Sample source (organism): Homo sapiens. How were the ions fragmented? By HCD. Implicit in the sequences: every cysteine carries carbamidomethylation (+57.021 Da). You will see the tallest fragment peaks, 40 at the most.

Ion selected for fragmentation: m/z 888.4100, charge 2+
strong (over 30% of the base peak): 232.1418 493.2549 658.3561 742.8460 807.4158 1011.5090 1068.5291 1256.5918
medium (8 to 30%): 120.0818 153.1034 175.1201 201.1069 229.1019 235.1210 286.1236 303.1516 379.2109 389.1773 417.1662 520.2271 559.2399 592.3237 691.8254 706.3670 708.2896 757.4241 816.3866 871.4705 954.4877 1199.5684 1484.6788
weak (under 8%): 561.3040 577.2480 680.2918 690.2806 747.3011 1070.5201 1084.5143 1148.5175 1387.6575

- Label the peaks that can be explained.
  imm. F 120.08
y1 175.12
PM-CO internal 201.11
PM internal 229.10
y2 232.14
PMG internal 286.12
y3 379.21
PMGM internal 417.17
y4 493.25
b5 520.23
b6-H2O 559.24
b6 577.25
y5 592.32
a7 680.29
b7-H2O 690.28
y6 706.37
b7 708.29
y14^2 742.85
b8-H2O 747.30
y7 807.42
y15^2 816.39
y8 954.49
y9 1011.51
y10 1068.53
y11 1199.57
y12 1256.59
y14 1484.68

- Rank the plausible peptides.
  SGFPMGMGGFTNVNFGR [near certain, 99%]

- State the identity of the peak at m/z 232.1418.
  The ion y2 gives the peak at m/z 232.1418; it corresponds to the last 2 residues (GR), charge 1+.